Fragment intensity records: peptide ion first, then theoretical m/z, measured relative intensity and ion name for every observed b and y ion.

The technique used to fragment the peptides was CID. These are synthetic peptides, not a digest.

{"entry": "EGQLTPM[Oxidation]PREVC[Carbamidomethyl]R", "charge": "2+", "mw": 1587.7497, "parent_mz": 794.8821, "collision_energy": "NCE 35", "peakList": [[1414.645, 8, "b12"], [1274.634, 1, "y10"], [1254.615, 2, "b11"], [1161.550, 1, "y9"], [1155.546, 10, "b10"], [1060.503, 4, "y8"], [1026.504, 4, "b9"], [963.450, 2, "y7"], [870.403, 1, "b8"], [816.414, 6, "y6"], [773.350, 14, "b7"], [730.361, 100, "y12²⁺"], [719.362, 3, "y5"], [707.826, 2, "b12²⁺"], [701.850, 5, "y11²⁺"], [637.821, 3, "y10²⁺"], [626.314, 2, "b6"], [581.279, 5, "y9²⁺"], [578.277, 1, "b10²⁺"], [563.261, 6, "y4"], [530.755, 7, "y8²⁺"], [529.262, 6, "b5"], [513.755, 1, "b9²⁺"], [482.229, 2, "y7²⁺"], [434.218, 17, "y3"], [428.214, 3, "b4"], [408.711, 1, "y6²⁺"], [335.150, 1, "y2"], [315.130, 5, "b3"]]}

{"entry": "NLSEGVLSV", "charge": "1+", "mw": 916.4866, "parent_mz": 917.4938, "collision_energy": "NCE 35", "peakList": [[803.451, 3, "y8"], [800.415, 94, "b8"], [713.383, 100, "b7"], [690.367, 29, "y7"], [603.335, 17, "y6"], [600.299, 70, "b6"], [501.230, 4, "b5"], [474.292, 5, "y5"], [444.209, 2, "b4"], [417.271, 1, "y4"], [318.202, 1, "y3"], [315.166, 1, "b3"]]}

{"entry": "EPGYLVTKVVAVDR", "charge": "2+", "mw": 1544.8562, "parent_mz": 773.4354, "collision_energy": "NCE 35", "peakList": [[1371.752, 5, "b13"], [1319.768, 2, "y12"], [1262.747, 1, "y11"], [1256.725, 1, "b12"], [1157.656, 1, "b11"], [1099.683, 17, "y10"], [1086.619, 2, "b10"], [987.551, 25, "b9"], [986.599, 31, "y9"], [888.483, 31, "b8"], [887.531, 50, "y8"], [786.483, 12, "y7"], [760.388, 1, "b7"], [708.914, 100, "y13²⁺"], [686.380, 1, "b13²⁺"], [660.388, 33, "y12²⁺"], [659.340, 14, "b6"], [658.388, 20, "y6"], [631.877, 4, "y11²⁺"], [579.332, 1, "b11²⁺"], [560.271, 9, "b5"], [559.320, 14, "y5"], [550.345, 6, "y10²⁺"], [494.279, 1, "b9²⁺"], [493.803, 1, "y9²⁺"], [460.251, 10, "y4"], [447.187, 1, "b4"], [444.745, 1, "b8²⁺"], [444.269, 1, "y8²⁺"], [393.745, 1, "y7²⁺"], [389.214, 3, "y3"], [290.146, 3, "y2"], [284.124, 1, "b3"], [227.103, 1, "b2"]]}